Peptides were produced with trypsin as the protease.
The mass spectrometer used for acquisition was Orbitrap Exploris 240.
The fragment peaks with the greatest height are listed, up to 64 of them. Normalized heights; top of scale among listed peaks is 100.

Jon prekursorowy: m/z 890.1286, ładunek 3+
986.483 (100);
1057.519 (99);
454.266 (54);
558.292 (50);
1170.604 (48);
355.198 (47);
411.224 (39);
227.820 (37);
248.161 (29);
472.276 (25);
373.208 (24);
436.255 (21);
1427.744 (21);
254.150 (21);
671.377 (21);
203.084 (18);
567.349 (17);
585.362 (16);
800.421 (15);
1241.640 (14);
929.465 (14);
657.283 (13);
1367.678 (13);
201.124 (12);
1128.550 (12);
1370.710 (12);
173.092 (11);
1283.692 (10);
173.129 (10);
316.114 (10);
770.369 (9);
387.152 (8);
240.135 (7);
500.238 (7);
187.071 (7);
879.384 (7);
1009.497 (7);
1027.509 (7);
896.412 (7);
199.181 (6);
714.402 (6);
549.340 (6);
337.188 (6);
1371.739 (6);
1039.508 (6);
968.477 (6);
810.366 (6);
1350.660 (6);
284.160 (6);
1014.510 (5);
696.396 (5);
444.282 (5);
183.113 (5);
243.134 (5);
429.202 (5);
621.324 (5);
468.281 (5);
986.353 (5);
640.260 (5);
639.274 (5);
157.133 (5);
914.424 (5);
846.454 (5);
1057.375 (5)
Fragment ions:
* 248.16 = y2 +TK
* 411.22 = y3 +Y
* 558.29 = y4 +F
* 671.38 = y5 +I
* 800.42 = y6 +E
* 929.47 = y7 +E
* 986.48 = y8 +G
* 1057.52 = y9 +A
* 1170.60 = y10 +L
* 1283.69 = y11 +L
* 1370.71 = y12 +S
* 1427.74 = y13 +G
* 173.09 = b2 +AT
* 373.21 = b4 +VT
* 472.28 = b5 +V
* 585.36 = b6 +I
* 714.40 = b7 +E
* 1014.51 = b10 +DQG
* 1128.55 = b11 +N
* 1241.64 = b12 +L
* 968.48 = y8-H2O
* 1039.51 = y9-H2O
* 254.15 = b3-H2O
* 355.20 = b4-H2O
* 454.27 = b5-H2O
* 567.35 = b6-H2O
* 696.40 = b7-H2O
* 1367.68 = b14-H2O
* 444.28 = a5
* 173.13 = int TV-CO
* 183.11 = int TV-H2O
* 187.07 = int GE
* 201.12 = int TV
* 243.13 = int IE
* 316.11 = int GEE
* 387.15 = int AGEE
Best candidate: ATVTVIEDQGNLGSLLAGEEIFYTK (prob. 99%)
Modifications: none
Formula: C119H190N28O41
Explained intensity: 77%
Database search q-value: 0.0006
From protein: Major outer membrane protein (cmp, J9PEC4)
Location: 299-323
Organism: Campylobacter jejuni